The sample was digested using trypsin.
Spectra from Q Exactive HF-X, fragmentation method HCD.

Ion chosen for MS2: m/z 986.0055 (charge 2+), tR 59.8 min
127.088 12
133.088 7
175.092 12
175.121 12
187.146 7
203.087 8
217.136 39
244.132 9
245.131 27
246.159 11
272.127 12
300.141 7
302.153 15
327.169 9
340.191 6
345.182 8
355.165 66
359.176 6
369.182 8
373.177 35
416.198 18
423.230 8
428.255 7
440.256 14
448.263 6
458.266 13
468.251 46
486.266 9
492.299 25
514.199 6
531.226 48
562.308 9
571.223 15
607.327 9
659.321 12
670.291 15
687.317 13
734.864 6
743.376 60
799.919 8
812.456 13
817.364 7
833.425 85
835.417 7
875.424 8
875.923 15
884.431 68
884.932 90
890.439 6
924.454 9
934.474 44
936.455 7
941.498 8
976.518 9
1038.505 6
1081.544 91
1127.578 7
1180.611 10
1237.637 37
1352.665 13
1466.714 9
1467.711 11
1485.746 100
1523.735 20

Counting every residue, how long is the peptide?
It has 17 residues.

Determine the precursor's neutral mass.
1969.996 Da, obtained as 2 × (m/z − 1.00728).

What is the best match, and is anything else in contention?
N(+0.98)GVTIPFNWEHINGPFK
Confidence: secure

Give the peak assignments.
448.26 [y4], 562.31 [y5], 812.46 [y7], 941.50 [y8], 1127.58 [y9], 1485.75 [y12], 743.38 [y12 2+], 799.92 [y13 2+], 272.13 [b3], 373.18 [b4], 486.27 [b5], 1523.74 [b13], 734.86 [y12-NH3 2+], 355.17 [b4-H2O], 468.25 [b5-H2O], 244.13 [a3], 345.18 [a4], 458.27 [a5], 302.15 [internal GPF], 359.18 [internal PFN], 416.20 [internal NGPF]